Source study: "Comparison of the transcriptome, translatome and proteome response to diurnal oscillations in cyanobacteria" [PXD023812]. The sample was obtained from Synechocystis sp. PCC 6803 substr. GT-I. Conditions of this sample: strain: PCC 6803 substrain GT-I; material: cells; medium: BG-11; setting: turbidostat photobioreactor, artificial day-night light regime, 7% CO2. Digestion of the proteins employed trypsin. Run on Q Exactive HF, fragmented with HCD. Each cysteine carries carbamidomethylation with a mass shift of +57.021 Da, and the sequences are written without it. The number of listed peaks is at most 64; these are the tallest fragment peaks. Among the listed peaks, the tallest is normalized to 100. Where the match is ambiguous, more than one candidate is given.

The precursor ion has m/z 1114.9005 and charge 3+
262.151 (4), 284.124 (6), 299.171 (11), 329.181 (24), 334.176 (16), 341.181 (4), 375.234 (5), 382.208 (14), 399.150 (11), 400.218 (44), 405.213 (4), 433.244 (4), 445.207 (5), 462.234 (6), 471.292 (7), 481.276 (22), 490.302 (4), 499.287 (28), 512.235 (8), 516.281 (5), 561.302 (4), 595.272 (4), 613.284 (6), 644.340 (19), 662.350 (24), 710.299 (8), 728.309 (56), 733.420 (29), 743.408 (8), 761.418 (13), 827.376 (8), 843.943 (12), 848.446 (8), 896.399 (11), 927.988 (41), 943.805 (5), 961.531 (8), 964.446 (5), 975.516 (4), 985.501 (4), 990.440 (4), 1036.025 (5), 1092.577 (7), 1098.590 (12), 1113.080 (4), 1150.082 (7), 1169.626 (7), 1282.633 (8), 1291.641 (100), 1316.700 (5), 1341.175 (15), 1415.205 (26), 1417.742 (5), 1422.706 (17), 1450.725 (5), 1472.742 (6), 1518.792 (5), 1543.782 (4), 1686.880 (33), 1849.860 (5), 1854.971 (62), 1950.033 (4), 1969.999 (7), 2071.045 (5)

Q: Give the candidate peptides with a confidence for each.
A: SIQAVYVPADDLTDPAPATTFAHLDGTTVLSR [99%]

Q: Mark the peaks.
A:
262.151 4 y2
284.124 6 internal PAD
299.171 11 internal QAV
329.181 24 b3
334.176 16 internal AVY
341.181 4 internal APAT
375.234 5 y3
382.208 14 b4-H2O
399.150 11 internal PADD
400.218 44 b4
405.213 4 none
433.244 4 internal AVYV
445.207 5 none
462.234 6 internal QAVY
471.292 7 a5
481.276 22 none
490.302 4 none
499.287 28 b5
512.235 8 internal PADDL
516.281 5 none
561.302 4 none
595.272 4 none
613.284 6 internal PADDLT
644.340 19 b6-H2O
662.350 24 b6
710.299 8 none
728.309 56 none
733.420 29 y7
743.408 8 b7-H2O
761.418 13 b7
827.376 8 none
843.943 12 y16(2+)
848.446 8 y8
896.399 11 none
927.988 41 y18(2+)
943.805 5 none
961.531 8 y9
964.446 5 none
975.516 4 none
985.501 4 y19(2+)
990.440 4 none
1036.025 5 y20(2+)
1092.577 7 y21(2+)
1098.590 12 y10
1113.080 4 none
1150.082 7 y22(2+)
1169.626 7 y11
1282.633 8 y25-H2O(2+)
1291.641 100 y25(2+)
1316.700 5 y12
1341.175 15 y26(2+)
1415.205 26 none
1417.742 5 y13
1422.706 17 y27(2+)
1450.725 5 none
1472.742 6 none
1518.792 5 y14
1543.782 4 none
1686.880 33 y16
1849.860 5 none
1854.971 62 y18
1950.033 4 none
1969.999 7 y19
2071.045 5 y20

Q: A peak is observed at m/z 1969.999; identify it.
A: The ion observed at m/z 1969.999 is y19. It represents the last 19 residues (DPAPATTFAHLDGTTVLSR), charge 1+.

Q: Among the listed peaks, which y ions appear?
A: y2, y3, y7, y8, y9, y10, y11, y12, y13, y14, y16, y18, y19, y20, y21, y22, y25, y26 and y27.

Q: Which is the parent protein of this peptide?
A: ATP synthase subunit beta (atpD, P26527), residues 313 to 344.